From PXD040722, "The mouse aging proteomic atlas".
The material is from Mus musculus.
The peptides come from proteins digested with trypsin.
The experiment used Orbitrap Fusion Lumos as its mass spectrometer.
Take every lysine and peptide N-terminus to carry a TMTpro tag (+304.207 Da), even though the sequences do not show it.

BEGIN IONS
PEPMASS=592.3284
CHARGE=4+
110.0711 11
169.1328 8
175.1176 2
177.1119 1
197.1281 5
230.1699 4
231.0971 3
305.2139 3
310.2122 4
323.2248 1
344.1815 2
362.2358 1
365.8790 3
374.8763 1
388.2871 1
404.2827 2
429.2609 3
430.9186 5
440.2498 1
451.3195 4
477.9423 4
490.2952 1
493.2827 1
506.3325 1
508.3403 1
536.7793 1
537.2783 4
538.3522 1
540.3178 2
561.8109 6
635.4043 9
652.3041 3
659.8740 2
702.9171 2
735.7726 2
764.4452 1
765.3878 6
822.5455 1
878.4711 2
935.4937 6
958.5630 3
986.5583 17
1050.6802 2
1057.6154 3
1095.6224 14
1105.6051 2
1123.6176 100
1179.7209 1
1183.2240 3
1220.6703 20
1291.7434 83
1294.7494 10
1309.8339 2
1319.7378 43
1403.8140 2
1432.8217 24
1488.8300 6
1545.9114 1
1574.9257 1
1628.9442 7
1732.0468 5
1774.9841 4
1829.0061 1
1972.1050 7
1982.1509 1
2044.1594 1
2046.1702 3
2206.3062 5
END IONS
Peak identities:
110.0711  immonium H
175.1176  y1
305.2139  intact tag
404.2827  b1
477.9423  b7 3+
536.7793  y9 2+
537.2783  y4
652.3041  y5
765.3878  y6
878.4711  y7
935.4937  y8
1050.6802  b4
1179.7209  b5
1294.7494  b6
1488.8300  b8
Best candidate: VVKDEDHGILDQFSR (probable)
Mods: only the fixed ones
Elemental formula: C92[13C]14H170N24[15N]4O32
Calculated mass: 2365.2887 Da
Mass error: -1.8 ppm
Backbone bonds with an ion: 10 of 14
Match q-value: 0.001
Species: Mus musculus
Observed mass: 2365.284 Da
Cleavage: one end was not made by the enzyme
Residues the ladder does not order: V2-D4, Q12-S14